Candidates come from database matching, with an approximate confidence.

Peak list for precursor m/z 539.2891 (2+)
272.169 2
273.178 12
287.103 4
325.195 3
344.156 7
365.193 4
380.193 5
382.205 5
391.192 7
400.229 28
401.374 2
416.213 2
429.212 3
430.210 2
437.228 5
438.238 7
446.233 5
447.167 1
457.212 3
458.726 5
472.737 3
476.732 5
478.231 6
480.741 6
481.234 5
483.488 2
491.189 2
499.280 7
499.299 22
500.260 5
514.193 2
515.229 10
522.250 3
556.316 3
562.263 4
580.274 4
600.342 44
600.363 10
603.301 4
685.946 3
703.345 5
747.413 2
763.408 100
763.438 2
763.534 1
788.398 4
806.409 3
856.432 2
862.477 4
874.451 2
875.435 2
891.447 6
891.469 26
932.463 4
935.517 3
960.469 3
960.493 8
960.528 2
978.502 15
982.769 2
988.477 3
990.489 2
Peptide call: VSQYTVQPR
Estimated probability: 99%
Next best: none
Mods: none
Molecular formula: C47H76N14O15
Calculated monoisotopic mass: 1076.5615 Da
Mass error: +2.0 ppm
Cleavages seen: 7 of 8
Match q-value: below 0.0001
Observed mass: 1076.564 Da
Residues the ladder does not order: P8-R9
Marked peaks: y2 (272.169) | y6^2 (382.205) | y3 (400.229) | y7-18^2 (437.228) | y7^2 (446.233) | b4 (478.231) | y8-18^2 (480.741) | y8-17^2 (481.234) | y4 (499.299) | y5 (600.342) | y6 (763.408) | b7-18 (788.398) | b7 (806.409) | y7-17 (874.451) | y7 (891.469) | y8-18 (960.493) | y8 (978.502)

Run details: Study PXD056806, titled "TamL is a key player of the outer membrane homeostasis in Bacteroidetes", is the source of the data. This one is from Flavobacterium johnsoniae. The proteins underwent trypsin digestion. Mass spectrometer: timsTOF Pro.